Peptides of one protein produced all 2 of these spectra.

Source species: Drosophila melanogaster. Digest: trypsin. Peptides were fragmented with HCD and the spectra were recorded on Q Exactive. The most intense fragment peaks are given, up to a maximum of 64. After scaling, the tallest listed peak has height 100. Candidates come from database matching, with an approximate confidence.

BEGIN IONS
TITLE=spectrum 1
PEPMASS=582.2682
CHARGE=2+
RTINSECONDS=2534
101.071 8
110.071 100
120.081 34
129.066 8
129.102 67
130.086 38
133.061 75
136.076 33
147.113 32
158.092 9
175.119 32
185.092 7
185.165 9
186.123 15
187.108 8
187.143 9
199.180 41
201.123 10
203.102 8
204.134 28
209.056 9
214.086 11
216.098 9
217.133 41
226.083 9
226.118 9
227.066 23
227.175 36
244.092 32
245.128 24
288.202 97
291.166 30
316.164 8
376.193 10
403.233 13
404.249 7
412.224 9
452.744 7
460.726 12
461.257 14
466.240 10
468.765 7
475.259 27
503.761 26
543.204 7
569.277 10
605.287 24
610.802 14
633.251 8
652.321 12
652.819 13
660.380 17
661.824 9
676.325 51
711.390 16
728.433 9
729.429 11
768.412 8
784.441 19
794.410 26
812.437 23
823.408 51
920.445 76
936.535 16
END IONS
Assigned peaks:
175.119 y1
288.202 y2
403.233 y3
605.287 y5
676.325 y6
920.445 y8
460.726 y8(2+)
244.092 b2
158.092 y1-17
226.083 b2-18
227.066 b2-17
216.098 a2
316.164 int PFA
633.251 int PFASDD
101.071 immonium Q
120.081 immonium F
Top candidate: DQPFASDDIR - 0.99

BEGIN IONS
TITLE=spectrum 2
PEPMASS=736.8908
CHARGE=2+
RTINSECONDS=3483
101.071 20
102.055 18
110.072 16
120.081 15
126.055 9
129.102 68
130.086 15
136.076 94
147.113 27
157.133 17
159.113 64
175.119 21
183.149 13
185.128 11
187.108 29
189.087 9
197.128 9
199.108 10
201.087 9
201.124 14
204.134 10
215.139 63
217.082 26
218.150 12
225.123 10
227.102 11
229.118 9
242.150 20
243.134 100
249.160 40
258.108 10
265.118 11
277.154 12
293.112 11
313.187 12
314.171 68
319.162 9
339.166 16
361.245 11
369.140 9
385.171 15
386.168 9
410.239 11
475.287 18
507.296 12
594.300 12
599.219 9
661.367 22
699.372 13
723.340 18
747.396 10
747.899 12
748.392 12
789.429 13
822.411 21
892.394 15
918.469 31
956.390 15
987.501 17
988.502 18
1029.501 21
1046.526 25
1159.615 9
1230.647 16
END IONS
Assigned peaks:
147.113 y1
361.245 y3
475.287 y4
661.367 y5
789.429 y6
918.469 y7
1046.526 y8
1159.615 y9
1230.647 y10
243.134 b2
314.171 b3
129.102 y1-18
130.086 y1-17
1029.501 y8-17
225.123 b2-18
215.139 a2
313.187 int ALQ
386.168 int QEQ
101.071 immonium Q
102.055 immonium E
Top candidate: LEALQEQWNTLK - 0.99

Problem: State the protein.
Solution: Spectrin alpha chain (alpha-Spec, P13395).